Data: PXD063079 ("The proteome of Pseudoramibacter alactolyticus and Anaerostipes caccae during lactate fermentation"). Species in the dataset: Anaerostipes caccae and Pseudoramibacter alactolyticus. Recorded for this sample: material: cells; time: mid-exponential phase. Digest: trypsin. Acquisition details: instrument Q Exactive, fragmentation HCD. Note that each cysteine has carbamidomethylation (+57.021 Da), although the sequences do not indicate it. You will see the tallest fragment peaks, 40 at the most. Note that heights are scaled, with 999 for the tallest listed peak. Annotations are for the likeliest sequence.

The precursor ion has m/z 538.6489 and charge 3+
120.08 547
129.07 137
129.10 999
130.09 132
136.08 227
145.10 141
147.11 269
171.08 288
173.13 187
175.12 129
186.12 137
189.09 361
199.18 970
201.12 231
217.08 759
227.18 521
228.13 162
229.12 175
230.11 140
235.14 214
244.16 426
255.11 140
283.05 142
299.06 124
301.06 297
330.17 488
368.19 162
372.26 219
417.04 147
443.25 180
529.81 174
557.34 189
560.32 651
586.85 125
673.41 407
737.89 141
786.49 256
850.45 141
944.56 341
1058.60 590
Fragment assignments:
| m/z | ion |
|---|---|
| 147.11 | y1 +K |
| 244.16 | y2 +P |
| 372.26 | y3 +K |
| 560.32 | y5 +GM |
| 673.41 | y6 +L |
| 786.49 | y7 +L |
| 944.56 | y9 +GT |
| 1058.60 | y10 +N |
| 529.81 | y10++ |
| 217.08 | b2 +TD |
| 330.17 | b3 +I |
| 443.25 | b4 +L |
| 129.10 | y1-H2O |
| 130.09 | y1-NH3 |
| 189.09 | a2 |
| 199.18 | internal IL-CO |
| 201.12 | internal DI-CO |
| 227.18 | internal IL |
| 228.13 | internal IN |
| 229.12 | internal DI |
Best candidate: TDILINGTLLGMKPK, 0.99
Modified residues: none; Precursor error: +1.6 ppm; Matched intensity: 69%; Bonds covered: 11 of 14; Taxon: Anaerostipes caccae; Observed mass: 1612.925 Da; Residues the ladder does not order: T1-D2, G7-T8, G11-M12